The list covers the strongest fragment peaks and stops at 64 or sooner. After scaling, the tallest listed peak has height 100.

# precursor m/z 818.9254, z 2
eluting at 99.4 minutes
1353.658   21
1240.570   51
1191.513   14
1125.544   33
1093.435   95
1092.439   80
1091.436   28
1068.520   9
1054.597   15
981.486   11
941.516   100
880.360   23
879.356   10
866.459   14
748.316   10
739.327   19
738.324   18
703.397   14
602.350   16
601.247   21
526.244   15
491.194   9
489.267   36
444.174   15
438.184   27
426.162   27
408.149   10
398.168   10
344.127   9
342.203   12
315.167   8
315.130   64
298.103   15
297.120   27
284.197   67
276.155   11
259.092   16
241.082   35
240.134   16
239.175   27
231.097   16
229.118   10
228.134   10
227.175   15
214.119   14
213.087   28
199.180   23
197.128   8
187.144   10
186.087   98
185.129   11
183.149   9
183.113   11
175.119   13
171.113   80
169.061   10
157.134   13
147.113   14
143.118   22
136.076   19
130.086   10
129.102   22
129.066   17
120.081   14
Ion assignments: y1 = 147.113, y2 = 276.155, y4 = 489.267, y5 = 602.350, y6 = 703.397, y7 = 866.459, y8 = 981.486, y9 = 1068.520, y10 = 1125.544, y11 = 1240.570, y12 = 1353.658, b2 = 171.113, b3 = 284.197, y1-H2O = 129.102, y1-NH3 = 130.086, a2 = 143.118, int. LLD = 342.203, Imm-Y = 136.076
Candidate sequences:
1. VALLDGSDYTINVEK: 99%
Mods: none
Molecular formula: C72H117N17O26
Calculated mass: 1635.8356 Da
Error: +0.4 ppm
Explained intensity: 30%
Bond coverage: 12 of 14
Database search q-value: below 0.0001
Organism: Dicentrarchus labrax
Measured neutral mass: 1635.836 Da
Order not fixed by the main ion series: V1-A2, N12-V13
Likely co-fragmented peptide: EEGQVPDMFYC(cam)MK (2+, m/z 817.34): b2 = 259.092, y3 = 438.184, b4 = 444.174, y4 = 601.247, y5 = 748.316, y6 = 879.356, y8 = 1091.436

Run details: Sample from Dicentrarchus labrax. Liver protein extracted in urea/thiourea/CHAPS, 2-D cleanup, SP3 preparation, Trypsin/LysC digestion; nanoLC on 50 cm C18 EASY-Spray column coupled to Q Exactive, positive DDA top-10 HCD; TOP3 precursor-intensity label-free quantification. Recorded for this sample: material: liver; time: 85 days of feeding. Proteolytic enzyme: trypsin. Which instrument? Q Exactive.